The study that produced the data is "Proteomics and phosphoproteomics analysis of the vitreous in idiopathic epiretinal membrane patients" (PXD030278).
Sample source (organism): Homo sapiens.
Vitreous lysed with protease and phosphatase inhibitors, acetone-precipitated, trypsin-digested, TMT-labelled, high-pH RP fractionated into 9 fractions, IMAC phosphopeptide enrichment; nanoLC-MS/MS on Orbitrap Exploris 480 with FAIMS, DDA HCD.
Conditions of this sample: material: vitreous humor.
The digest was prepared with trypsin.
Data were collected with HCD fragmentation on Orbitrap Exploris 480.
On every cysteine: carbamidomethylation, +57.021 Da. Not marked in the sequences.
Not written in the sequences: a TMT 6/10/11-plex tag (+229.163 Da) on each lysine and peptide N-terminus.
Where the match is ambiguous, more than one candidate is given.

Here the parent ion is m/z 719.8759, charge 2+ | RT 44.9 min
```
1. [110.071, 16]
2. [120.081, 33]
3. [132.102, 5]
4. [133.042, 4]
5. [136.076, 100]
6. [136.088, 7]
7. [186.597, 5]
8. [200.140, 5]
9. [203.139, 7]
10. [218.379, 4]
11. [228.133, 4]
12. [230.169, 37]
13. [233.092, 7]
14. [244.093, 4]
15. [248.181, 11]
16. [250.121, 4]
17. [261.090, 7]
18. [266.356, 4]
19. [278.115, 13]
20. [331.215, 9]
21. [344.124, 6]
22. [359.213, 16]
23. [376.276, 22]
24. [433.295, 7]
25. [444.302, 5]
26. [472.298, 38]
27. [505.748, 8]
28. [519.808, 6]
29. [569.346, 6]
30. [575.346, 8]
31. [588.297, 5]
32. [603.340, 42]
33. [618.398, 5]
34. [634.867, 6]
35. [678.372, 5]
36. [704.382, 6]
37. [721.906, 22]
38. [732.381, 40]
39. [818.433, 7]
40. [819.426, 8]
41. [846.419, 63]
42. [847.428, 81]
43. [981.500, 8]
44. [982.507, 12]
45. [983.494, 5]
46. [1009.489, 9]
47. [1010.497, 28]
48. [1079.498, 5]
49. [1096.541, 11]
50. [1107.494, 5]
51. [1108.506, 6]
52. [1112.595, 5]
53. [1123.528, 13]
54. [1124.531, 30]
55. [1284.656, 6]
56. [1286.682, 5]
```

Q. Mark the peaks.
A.
y1: 132.102
y2: 203.139
b1: 359.213
b2: 472.298
b3: 603.340
b4: 732.381
b5: 846.419
b6: 1009.489
b7: 1123.528
a1: 331.215
a2: 444.302
a3: 575.346
a4: 704.382
a5: 818.433
a6: 981.500
internal NI-CO: 200.140
internal NI: 228.133
internal EN: 244.093
internal NY-CO: 250.121
internal ME: 261.090
internal NY: 278.115
Imm-Y: 136.076
intact tag: 230.169

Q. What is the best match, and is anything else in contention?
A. EIMENYNIAL
Probability correct: 0.99
Alternative assignments: none found

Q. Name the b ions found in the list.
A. b1, b2, b3, b4, b5, b6 and b7.